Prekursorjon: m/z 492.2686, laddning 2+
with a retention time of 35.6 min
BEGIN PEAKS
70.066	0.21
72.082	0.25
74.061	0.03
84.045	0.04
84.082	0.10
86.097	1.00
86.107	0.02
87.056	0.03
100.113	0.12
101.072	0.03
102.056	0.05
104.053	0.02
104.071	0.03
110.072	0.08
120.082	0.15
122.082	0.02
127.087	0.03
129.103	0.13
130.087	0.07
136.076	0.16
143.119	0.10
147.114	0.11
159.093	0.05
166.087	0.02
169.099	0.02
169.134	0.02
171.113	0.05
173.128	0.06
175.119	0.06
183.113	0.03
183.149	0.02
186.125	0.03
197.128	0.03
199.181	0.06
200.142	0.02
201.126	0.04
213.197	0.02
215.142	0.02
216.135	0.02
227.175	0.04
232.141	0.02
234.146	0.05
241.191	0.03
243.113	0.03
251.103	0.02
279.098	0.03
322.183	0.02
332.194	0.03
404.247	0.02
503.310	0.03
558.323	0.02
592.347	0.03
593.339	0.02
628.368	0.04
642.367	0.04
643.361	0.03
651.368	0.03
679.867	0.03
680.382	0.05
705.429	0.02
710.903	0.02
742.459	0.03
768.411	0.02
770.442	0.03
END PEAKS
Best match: YDIFLNAK
Confidence: 45%
Lower-ranked matches: none of these (prob. 55%)
Marked peaks:
K-NH3 immonium	84.08
L/I immonium	86.10
N immonium	87.06
F immonium	120.08
y1-H2O	129.10
y1-NH3	130.09
Y immonium	136.08
y1	147.11
y2-NH3	201.13
a2	251.10
b2	279.10
y3	332.19
y5	592.35
y6	705.43

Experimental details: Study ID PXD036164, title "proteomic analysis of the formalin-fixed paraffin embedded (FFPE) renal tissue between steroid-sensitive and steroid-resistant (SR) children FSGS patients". Derived from Homo sapiens. Sample conditions: material: kidney biopsy, formalin-fixed paraffin-embedded; clinical group: focal segmental glomerulosclerosis (children). Digestion was done with trypsin. Acquisition details: instrument Q Exactive HF, fragmentation HCD.